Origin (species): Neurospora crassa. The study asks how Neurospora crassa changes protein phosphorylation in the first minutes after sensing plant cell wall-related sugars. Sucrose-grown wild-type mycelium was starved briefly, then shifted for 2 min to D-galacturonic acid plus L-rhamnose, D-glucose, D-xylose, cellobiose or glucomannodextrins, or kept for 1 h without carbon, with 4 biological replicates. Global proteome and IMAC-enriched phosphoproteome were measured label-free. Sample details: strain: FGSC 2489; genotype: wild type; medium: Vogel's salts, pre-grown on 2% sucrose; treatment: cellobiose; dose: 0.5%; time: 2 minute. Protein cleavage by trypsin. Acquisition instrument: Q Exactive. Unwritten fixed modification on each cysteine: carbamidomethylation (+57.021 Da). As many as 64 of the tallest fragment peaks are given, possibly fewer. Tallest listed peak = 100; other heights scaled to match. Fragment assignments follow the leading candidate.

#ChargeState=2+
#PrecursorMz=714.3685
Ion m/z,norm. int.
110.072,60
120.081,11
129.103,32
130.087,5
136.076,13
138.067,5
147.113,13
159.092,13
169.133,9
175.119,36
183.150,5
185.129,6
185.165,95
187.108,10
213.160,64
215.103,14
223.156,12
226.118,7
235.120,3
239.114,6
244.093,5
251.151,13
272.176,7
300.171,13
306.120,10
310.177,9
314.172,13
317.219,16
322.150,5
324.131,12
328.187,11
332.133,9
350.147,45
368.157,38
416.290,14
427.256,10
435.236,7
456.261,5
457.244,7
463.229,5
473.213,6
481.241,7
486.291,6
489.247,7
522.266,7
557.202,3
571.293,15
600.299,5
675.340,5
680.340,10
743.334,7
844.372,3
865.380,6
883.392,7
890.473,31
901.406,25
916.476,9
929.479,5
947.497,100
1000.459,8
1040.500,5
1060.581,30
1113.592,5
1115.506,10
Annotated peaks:
175.119	y1
680.340	y6
890.473	y8
947.497	y9
1060.581	y10
368.157	b3
481.241	b4
489.247	y4-17
929.479	y9-18
350.147	b3-18
463.229	b4-18
110.072	imm. H
120.081	imm. F
Leading candidate: ETHLGPLSSPFSR
Certainty: probable, 90%
Chemical formula: C63H98N18O20
Theoretical neutral mass: 1426.7205 Da
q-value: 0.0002
Protein's organism: Neurospora crassa
Observed mass: 1426.722 Da
Stretches of unproven order: E1-H3, P6-L7, S8-S12